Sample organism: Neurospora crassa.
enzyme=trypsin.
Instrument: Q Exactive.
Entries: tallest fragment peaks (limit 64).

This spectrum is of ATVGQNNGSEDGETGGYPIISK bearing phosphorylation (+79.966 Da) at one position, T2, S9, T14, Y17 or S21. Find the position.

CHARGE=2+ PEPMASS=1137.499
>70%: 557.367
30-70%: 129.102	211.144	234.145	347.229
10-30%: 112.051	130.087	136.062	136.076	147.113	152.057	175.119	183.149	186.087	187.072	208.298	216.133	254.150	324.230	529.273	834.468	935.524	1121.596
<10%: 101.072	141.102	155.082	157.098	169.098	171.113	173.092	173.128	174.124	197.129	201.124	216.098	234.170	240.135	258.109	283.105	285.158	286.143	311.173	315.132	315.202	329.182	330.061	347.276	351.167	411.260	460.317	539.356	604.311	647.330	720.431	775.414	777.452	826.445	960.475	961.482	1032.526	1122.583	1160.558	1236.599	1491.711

The modified site is S9, giving ATVGQNNGS[Phospho]EDGETGGYPIISK. ion(s): y9 at 935.524 and y11 at 1121.596 | fits: S9 | does not fit: T14. Agreement with b2 at 173.092 and b4 at 329.182 is found for S9 but not for T2. y8 at 834.468, y9 at 935.524 and y11 at 1121.596: consistent with S9, not with Y17.

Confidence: 0.99
Interpreted peaks:
m/z 147.113: y1
m/z 234.145: y2
m/z 347.229: y3
m/z 460.317: y4
m/z 557.367: y5
m/z 720.431: y6
m/z 777.452: y7
m/z 834.468: y8
m/z 935.524: y9
m/z 1121.596: y11
m/z 173.092: b2
m/z 329.182: b4
m/z 129.102: y1-H2O
m/z 130.087: y1-NH3
m/z 216.133: y2-H2O
m/z 539.356: y5-H2O
m/z 1491.711: y15-H3PO4
m/z 155.082: b2-H2O
m/z 254.150: b3-H2O
m/z 311.173: b4-H2O
m/z 157.098: VG internal
m/z 173.128: TV-CO internal
m/z 183.149: PI-CO internal
m/z 186.087: GQ internal
m/z 187.072: GE internal
m/z 201.124: TV internal
m/z 211.144: PI internal
m/z 216.098: TGG internal
m/z 285.158: VGQ internal
m/z 324.230: PII internal
m/z 411.260: PIIS internal
m/z 101.072: imm Q
m/z 136.076: imm Y